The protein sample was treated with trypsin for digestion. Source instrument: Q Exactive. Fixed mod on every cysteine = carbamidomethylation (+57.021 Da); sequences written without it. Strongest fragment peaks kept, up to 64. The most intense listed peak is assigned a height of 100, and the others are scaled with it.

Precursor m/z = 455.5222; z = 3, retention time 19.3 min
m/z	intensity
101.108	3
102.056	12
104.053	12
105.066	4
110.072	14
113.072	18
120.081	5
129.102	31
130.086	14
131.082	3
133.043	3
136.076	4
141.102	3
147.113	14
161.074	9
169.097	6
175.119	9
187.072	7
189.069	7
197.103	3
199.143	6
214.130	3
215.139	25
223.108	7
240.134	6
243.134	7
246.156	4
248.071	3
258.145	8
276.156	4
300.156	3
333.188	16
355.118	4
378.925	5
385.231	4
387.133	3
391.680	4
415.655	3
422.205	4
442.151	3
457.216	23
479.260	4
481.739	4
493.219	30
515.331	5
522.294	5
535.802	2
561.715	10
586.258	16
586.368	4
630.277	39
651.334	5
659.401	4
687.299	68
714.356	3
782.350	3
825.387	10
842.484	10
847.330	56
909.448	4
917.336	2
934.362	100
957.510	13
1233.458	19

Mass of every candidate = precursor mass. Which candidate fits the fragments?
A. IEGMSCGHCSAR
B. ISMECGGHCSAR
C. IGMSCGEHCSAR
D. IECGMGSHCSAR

A = IEGMSCGHCSAR. b and y ions matched: 11 for A, 6 for B, 5 for C and 7 for D.

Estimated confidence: firm
Interpreted peaks:
- y1, 175.119
- y2, 246.156
- y3, 333.188
- y4, 493.219
- y5, 630.277
- y6, 687.299
- y7, 847.330
- y8, 934.362
- y10^2, 561.715
- b2, 243.134
- b3, 300.156
- y7-17^2, 415.655
- y8-17, 917.336
- y11-18, 1233.458
- a2, 215.139
- int. GM-28, 161.074
- int. EG, 187.072
- int. GM, 189.069
- int. SC, 248.071
- int. CGH, 355.118
- int. SCGH, 442.151
- E immonium, 102.056
- M immonium, 104.053
- H immonium, 110.072
- C(cam) immonium, 133.043